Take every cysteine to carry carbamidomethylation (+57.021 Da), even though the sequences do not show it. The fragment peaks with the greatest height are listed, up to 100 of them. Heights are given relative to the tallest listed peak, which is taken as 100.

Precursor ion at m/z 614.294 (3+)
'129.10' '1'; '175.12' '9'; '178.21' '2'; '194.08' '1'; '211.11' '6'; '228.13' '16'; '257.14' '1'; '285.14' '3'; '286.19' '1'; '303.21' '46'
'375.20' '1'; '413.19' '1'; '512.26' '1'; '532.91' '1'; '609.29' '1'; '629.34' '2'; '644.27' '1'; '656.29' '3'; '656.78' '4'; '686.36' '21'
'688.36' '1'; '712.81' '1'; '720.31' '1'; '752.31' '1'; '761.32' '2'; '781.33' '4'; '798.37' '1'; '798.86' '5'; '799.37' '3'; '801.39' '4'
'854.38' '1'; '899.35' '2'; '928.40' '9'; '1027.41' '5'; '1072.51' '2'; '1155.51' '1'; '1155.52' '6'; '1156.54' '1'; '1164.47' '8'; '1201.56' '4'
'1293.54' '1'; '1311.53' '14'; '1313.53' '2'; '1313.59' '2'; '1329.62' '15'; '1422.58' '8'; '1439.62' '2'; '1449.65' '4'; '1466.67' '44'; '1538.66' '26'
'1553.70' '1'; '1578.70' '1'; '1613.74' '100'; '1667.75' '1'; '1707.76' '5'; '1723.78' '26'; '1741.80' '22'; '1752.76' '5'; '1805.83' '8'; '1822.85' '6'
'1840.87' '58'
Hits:
  VQFHQERDDGPNDKR (99%)
PTMs: none; Elemental formula: C76H117N27O27; Theoretical neutral mass: 1839.8612 Da; Explained intensity: 80%; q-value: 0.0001; Source protein: Far upstream element-binding protein 3 isoform X1 (LOC113494229, A0A7E5VJ04); Taxon: Trichoplusia ni; Residues the ladder does not order: R7-D8, P11-D13
Peak identities: y1 175.12 | b2-17 211.11 | b2 228.13 | int FH-28 257.14 | int FH 285.14 | y2-17 286.19 | y2 303.21 | b3 375.20 | int QFH 413.19 | b4 512.26 | y5 629.34 | y6 686.36 | b13-17^2 761.32 | y13-18^2 798.37 | y13-17^2 798.86 | y7 801.39 | y9 1072.51 | b9 1155.52 | y10 1201.56 | y11 1329.62 | y12-17 1449.65 | y12 1466.67 | b13 1538.66 | y13 1613.74 | y14-18 1723.78 | y14 1741.80 | precursor 1840.87

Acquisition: Species in the dataset: Spodoptera frugiperda and Trichoplusia ni. Sample details: strain: High Five; material: cells; extract: tryptic peptides, high pH reversed-phase prefractionated; method: MaxQuant Andromeda peak list, HCD FTMS. Digest: trypsin. Fragments with a clear isotope pattern were recalculated as singly charged ions.